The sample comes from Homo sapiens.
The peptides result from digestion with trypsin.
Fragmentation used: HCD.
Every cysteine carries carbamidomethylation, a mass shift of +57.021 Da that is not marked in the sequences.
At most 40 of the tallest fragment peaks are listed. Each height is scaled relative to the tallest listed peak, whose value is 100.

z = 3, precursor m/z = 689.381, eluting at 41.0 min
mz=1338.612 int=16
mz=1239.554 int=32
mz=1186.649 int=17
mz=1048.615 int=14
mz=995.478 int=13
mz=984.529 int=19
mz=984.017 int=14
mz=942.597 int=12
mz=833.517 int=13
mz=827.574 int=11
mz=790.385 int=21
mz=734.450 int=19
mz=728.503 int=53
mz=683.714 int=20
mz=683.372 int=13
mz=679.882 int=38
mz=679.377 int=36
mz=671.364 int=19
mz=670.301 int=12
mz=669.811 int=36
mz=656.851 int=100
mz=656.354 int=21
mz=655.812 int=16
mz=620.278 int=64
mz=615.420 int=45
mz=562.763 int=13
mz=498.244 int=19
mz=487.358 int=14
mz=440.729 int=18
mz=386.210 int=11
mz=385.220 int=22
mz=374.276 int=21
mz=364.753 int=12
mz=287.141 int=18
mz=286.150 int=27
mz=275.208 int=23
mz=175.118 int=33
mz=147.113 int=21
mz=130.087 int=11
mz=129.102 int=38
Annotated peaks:
| m/z | ion |
|---|---|
| 129.102 | a(2) |
| 130.087 | y(1)-NH3 |
| 147.113 | y(1) |
| 275.208 | y(2) |
| 364.753 | y(6)²⁺ |
| 374.276 | y(3) |
| 440.729 | b(8)²⁺ |
| 487.358 | y(4) |
| 498.244 | b(9)²⁺ |
| 562.763 | b(10)²⁺ |
| 615.420 | y(5) |
| 620.278 | b(11)²⁺ |
| 656.354 | y(17)³⁺ |
| 669.811 | b(12)²⁺ |
| 683.372 | precursor-H2O³⁺ |
| 728.503 | y(6) |
| 790.385 | b(14)²⁺ |
| 827.574 | y(7) |
| 942.597 | y(8) |
| 984.017 | y(17)²⁺ |
| 995.478 | b(9) |
| 1186.649 | y(10) |
| 1239.554 | b(11) |
| 1338.612 | b(12) |
Proposed sequence: VGKDHTLEDEDVIQIVKK
Reliability: 90%
Next best: none
Calculated mass: 2065.1055 Da
Matched intensity: 57%
Bond coverage: 11 of 17
Protein match: Developmentally-regulated GTP-binding protein 1 (DRG1, Q9Y295)
Position in protein: 350-367